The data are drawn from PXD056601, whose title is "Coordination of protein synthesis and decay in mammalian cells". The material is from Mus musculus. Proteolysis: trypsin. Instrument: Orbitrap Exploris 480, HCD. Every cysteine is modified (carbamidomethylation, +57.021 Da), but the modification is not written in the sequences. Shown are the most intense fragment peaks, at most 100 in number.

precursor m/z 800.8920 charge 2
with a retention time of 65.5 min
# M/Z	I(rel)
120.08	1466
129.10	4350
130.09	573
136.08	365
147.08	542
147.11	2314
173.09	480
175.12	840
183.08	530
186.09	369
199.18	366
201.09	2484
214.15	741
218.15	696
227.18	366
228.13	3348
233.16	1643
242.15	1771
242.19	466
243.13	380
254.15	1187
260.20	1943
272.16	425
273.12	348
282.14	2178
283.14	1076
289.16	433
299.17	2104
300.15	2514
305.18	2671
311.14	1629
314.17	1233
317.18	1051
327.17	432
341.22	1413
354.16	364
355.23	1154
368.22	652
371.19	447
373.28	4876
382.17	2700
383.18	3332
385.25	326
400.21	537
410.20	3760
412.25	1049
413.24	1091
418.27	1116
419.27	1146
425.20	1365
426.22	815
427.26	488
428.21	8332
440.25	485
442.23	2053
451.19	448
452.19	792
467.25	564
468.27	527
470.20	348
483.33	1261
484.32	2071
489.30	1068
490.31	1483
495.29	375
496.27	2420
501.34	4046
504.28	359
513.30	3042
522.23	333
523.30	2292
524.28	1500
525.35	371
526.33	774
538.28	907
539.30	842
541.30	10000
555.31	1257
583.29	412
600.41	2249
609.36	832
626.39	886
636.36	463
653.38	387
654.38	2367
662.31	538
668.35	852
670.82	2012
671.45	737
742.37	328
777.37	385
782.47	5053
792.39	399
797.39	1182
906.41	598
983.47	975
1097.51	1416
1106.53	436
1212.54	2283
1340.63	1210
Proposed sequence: FIKDNWEELHNR, 90%
Elemental formula: C72H105N21O21 | Cleavages seen: 10 of 11 | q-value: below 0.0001 | Protein match: Puromycin-sensitive aminopeptidase (Npepps, Q11011) | Position in protein: 831-842 | Observed mass: 1599.769 Da | Order not shown by the fragments: F1-I2
Identified fragments:
  120.08 immonium F
  175.12 y1
  233.16 a2
  289.16 y2
  426.22 y3
  504.28 b4
  539.30 y4
  662.31 y10-NH3²⁺
  668.35 y5
  670.82 y10²⁺
  792.39 parent-NH3²⁺
  797.39 y6
  983.47 y7
  1097.51 y8
  1212.54 y9
  1340.63 y10